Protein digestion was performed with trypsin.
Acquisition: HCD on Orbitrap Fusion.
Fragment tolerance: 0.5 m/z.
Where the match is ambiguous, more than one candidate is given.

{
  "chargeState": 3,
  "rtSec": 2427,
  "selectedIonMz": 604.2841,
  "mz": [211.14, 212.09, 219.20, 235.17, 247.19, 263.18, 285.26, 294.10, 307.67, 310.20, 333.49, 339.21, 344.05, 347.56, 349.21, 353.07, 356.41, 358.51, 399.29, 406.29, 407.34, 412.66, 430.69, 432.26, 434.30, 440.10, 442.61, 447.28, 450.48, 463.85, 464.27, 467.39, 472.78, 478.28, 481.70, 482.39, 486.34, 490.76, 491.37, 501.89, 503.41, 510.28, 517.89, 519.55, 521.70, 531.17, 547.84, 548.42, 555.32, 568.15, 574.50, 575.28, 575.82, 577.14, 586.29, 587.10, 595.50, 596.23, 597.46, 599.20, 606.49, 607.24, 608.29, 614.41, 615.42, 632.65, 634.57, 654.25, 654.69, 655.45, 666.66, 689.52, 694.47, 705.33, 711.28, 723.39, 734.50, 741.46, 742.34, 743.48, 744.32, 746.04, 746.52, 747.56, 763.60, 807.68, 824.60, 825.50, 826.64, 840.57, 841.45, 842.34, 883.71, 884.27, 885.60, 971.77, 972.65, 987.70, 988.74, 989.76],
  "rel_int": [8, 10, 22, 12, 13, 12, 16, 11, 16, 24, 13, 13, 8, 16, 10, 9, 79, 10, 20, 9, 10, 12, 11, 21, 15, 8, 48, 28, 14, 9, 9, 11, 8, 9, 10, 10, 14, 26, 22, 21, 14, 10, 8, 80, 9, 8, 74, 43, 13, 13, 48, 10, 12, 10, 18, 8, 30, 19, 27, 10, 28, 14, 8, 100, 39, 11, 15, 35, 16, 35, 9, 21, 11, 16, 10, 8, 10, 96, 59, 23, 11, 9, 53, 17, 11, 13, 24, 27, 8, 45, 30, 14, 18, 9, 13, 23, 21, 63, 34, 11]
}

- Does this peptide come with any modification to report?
  No modification to report.

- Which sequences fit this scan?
  FHNSQPLFVSGGDDYK - 99%

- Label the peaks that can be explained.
  y5 at 597.46 | y7 at 741.46 | y8 at 840.57 | y9 at 987.70 | b2 at 285.26 | b3 at 399.29 | b4 at 486.34 | b5 at 614.41 | b6 2+ at 356.41 | b7 at 824.60 | y3-H2O at 407.34 | b5 isotope at 615.42 | y7 isotope at 742.34 | y8 isotope at 841.45 | y9 isotope at 988.74